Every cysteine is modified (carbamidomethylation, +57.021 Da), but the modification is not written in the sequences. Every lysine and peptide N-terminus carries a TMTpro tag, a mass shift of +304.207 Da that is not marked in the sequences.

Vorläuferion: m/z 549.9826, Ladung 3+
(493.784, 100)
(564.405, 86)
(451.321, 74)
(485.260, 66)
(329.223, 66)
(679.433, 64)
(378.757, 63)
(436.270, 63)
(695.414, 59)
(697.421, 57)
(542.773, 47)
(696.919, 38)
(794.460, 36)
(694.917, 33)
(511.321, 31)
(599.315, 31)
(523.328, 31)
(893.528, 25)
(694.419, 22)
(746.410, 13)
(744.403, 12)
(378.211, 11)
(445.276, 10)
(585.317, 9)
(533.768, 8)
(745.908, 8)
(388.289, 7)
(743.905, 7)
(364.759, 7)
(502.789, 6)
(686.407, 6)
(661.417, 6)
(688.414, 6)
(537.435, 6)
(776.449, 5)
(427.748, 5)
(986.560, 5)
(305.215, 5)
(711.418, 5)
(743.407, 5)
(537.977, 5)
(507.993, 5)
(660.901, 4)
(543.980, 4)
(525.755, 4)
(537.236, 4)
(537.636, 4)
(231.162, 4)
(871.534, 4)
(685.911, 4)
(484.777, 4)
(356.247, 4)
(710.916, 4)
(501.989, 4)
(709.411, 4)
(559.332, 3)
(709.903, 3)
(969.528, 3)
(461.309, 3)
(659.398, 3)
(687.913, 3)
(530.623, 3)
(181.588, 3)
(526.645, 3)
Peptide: RIT(+79.97)VDDIK
Assignment confidence: secure
Close rivals: none close
PTMs: phosphorylation on T3; Calculated monoisotopic mass: 1646.9254 Da; Error: +0.4 ppm; Explained intensity: 64%; Bond coverage: 6 of 7; From protein: Uncharacterized protein (PF3D7_1016000, Q8IJN6); Protein positions: 251-258; Taxon: Plasmodium falciparum; Precursor neutral mass: 1646.926 Da; Order not shown by the fragments: I2-T3
Labelled peaks:
y1 451.321
y2 564.405
y3 679.433
y4 794.460
y5 893.528
b1^2+ 231.162
b3^2+ 378.211
b4^2+ 427.748
b5^2+ 485.260
b6^2+ 542.773
b7^2+ 599.315
y3-H2O 661.417
y4-H2O 776.449
y7-H2O^2+ 585.317
b3-H3PO4^2+ 329.223
b4-H3PO4^2+ 378.757
b5-H3PO4 871.534
b5-H3PO4^2+ 436.270
b6-H3PO4 986.560
b6-H3PO4^2+ 493.784
b6-H2O^2+ 533.768
p-H2O^3+ 543.980
whole tag 305.215

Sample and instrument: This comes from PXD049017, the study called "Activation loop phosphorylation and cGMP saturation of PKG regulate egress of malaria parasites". The sample derives from Plasmodium falciparum 3D7. Sample conditions: strain: 3D7; material: schizonts; treatment: compound 2 for 2 h then washout for 15 min; extract: phosphopeptides (SMOAC TiO2 and Fe-NTA), high pH reversed-phase fraction; tmt mix: PKG-GFP control, pkg T695A and pkg T695E lines (rapamycin treated), 3 biological x 2 technical replicates; fraction: 4. Peptides were generated by digestion with trypsin. Fragmentation by CID; spectra measured on Orbitrap Eclipse.